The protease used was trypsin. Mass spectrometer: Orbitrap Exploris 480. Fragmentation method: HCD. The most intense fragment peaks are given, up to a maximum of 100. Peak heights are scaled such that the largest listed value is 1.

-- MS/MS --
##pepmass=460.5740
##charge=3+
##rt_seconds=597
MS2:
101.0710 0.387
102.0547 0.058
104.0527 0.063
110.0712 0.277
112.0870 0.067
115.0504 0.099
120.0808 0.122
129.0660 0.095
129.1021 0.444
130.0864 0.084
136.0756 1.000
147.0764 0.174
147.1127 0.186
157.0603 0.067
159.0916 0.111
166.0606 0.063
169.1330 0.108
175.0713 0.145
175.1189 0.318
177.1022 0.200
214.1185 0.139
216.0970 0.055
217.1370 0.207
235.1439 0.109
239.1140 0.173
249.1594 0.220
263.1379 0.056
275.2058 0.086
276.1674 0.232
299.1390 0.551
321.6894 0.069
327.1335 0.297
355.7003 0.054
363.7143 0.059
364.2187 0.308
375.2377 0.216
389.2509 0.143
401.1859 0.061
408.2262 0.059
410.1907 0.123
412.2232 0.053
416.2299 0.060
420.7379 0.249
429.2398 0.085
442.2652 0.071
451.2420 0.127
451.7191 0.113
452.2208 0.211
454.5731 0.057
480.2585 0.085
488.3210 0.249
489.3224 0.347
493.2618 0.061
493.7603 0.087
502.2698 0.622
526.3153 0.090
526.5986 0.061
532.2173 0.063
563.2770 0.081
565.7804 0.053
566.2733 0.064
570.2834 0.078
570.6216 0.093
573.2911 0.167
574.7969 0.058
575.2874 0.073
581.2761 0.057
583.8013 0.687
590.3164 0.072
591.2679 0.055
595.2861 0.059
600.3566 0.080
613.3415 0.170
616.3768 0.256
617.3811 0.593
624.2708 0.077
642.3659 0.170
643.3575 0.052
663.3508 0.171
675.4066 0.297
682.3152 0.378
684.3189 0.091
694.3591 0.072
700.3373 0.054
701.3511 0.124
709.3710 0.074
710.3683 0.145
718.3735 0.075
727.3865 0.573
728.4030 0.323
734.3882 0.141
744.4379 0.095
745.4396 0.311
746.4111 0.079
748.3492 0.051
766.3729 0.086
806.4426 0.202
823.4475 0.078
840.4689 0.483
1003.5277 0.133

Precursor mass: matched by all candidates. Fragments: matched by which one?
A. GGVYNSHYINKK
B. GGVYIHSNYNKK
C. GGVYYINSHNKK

C fits best.

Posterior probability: 99%
Fragment ions:
136.08 → imm. Y
583.80 → y9 2+
502.27 → y8 2+
727.39 → y6
840.47 → y7
129.10 → y1-H2O
110.07 → imm. H
420.74 → y7 2+
147.11 → y1
613.34 → y5
389.25 → y3
214.12 → b3
1003.53 → y8
115.05 → b2
526.32 → y4
493.76 → y8-NH3 2+
275.21 → y2
130.09 → y1-NH3
823.45 → y7-NH3
709.37 → y6-H2O
575.29 → y9-NH3 2+
493.26 → y8-H2O 2+
574.80 → y9-H2O 2+
454.57 → precursor-H2O 3+
412.22 → y7-NH3 2+